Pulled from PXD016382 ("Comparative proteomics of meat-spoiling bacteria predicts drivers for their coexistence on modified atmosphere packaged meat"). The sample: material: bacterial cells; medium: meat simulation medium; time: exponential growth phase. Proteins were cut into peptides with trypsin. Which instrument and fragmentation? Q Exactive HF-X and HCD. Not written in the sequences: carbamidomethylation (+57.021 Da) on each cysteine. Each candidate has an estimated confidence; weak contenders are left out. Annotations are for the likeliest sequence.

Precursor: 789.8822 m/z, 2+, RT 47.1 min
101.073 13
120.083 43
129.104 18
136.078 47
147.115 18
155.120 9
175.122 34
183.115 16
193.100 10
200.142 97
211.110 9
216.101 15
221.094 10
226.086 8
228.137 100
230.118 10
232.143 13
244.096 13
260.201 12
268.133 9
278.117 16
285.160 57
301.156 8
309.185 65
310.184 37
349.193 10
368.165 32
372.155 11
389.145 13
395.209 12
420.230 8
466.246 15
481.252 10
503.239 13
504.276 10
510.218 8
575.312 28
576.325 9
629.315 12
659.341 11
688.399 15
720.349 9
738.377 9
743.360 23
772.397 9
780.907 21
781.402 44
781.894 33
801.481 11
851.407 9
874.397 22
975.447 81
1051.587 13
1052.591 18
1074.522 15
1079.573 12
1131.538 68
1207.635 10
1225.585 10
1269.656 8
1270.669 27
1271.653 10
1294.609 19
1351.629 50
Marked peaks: [(175.12, "y1 +R"), (232.14, "y2 +G"), (395.21, "y3 +Y"), (466.25, "y4 +A"), (629.32, "y5 +Y"), (743.36, "y6 +N"), (874.40, "y7 +M"), (975.45, "y8 +T"), (1074.52, "y9 +V"), (1131.54, "y10 +G"), (1294.61, "y11 +Y"), (1351.63, "y12 +G"), (228.14, "b2 +NL"), (285.16, "b3 +G"), (211.11, "b2-17"), (268.13, "b3-17"), (200.14, "a2"), (193.10, "internal-GY-28"), (221.09, "internal-GY"), (278.12, "internal-NY"), (136.08, "imm. Y")]
Peptide call: NLGYGVTMNYAYGR, confident
Formula: C70H103N19O21S | Calculated monoisotopic mass: 1577.7297 Da | Mass error: +12.8 ppm | Intensity explained: 50% | Protein: UPF0316 protein CKN69_01605 (CKN69_01605, A0A2R7ZYN0) | Position in protein: 110-123 | Neutral mass: 1577.750 Da | Order not shown by the fragments: N1-L2